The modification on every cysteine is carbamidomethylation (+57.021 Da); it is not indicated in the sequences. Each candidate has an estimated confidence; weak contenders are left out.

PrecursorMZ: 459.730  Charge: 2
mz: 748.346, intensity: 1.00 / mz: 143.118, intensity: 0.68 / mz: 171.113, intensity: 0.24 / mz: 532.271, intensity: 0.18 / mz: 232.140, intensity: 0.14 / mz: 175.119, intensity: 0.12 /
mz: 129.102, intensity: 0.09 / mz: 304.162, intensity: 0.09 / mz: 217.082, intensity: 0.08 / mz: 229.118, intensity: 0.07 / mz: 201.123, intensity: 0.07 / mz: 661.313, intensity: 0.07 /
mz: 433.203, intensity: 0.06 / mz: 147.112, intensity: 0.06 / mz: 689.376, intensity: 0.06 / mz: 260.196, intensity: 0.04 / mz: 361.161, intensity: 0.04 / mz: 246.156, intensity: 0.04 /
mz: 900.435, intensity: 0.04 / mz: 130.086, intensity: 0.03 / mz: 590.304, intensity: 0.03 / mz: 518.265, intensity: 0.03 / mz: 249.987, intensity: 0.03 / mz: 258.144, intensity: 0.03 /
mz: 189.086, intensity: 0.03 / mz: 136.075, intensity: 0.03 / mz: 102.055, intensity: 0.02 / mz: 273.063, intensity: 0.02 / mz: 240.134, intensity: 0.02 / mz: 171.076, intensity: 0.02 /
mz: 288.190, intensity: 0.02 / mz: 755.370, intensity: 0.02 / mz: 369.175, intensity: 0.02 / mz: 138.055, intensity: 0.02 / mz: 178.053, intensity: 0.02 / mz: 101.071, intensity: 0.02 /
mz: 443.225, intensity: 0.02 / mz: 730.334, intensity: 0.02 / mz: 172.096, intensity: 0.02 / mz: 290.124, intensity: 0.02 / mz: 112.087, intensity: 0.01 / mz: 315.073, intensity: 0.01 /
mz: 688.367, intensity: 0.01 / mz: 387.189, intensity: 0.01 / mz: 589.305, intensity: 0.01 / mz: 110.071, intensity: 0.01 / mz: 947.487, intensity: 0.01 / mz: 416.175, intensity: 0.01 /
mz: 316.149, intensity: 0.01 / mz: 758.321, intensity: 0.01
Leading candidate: AVSEVEER [99%]
Mods: none | Molecular formula: C37H63N11O16 | Theoretical neutral mass: 917.4454 Da | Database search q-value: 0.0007 | Precursor neutral mass: 917.445 Da | Order not fixed by the main ion series: A1-V2
Ion assignments: y1 (175.119), y2 (304.162), y3 (433.203), y4 (532.271), y5 (661.313), y6 (748.346), b2 (171.113), b3 (258.144), b4 (387.189), y3-NH3 (416.175), y6-H2O (730.334), b3-H2O (240.134), b4-H2O (369.175), a2 (143.118), internal SE-CO (189.086), internal EV-CO (201.123), internal SE (217.082), internal EV (229.118), internal VSE (316.149), E immonium (102.055), R-NH3 immonium (112.087)

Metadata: The sample is from Nicotiana benthamiana. Sample details: material: leaf nuclear fractions and isolated Cajal bodies; extract: fluorescence-activated sorted nuclei and particles, crosslink reversed; method: label-free, Orbitrap Exploris 480, top20 HCD; pooled peak list. Digestion of the proteins employed trypsin. Peaks come from MaxQuant's processed lists, in which most multiply charged fragments are given as 1+.